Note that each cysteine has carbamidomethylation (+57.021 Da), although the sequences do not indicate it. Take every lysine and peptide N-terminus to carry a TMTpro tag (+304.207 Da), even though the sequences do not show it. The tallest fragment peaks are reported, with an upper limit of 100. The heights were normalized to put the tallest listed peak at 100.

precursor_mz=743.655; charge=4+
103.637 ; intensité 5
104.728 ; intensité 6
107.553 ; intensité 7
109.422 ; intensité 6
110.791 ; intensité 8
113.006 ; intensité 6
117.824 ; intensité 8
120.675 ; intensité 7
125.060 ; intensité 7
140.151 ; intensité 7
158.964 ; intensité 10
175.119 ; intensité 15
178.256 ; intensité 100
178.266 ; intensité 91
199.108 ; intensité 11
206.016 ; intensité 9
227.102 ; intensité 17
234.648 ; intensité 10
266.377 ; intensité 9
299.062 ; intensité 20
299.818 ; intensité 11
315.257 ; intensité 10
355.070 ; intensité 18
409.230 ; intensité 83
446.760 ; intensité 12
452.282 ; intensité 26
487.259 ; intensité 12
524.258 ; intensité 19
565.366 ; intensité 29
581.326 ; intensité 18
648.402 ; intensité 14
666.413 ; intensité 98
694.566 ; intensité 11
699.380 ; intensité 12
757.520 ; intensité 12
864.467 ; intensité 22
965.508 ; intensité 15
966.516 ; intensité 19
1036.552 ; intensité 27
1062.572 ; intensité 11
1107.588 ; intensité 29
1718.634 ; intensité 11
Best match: FITPESTVMLLEAQAATGGIIDPHR
Match confidence: fairly high
Cleavages seen: 10 of 24
Species: Mus musculus
Residues the ladder does not order: P4-Q14, G18-I21, P23-H24
Peak assignments: y1 (175.12), y3 (409.23), y4 (524.26), y8 (864.47), y9 (965.51), y10 (1036.55), y11 (1107.59), b1 (452.28), b2 (565.37), b3 (666.41), b3-H2O (648.40), b7-H2O (1062.57), int. TP (199.11), int. PE (227.10), int. MLLE (487.26)

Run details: Sample: Mus musculus. Enzyme used for proteolysis: trypsin. Instrument used: Orbitrap Fusion Lumos. Fragmentation used: HCD.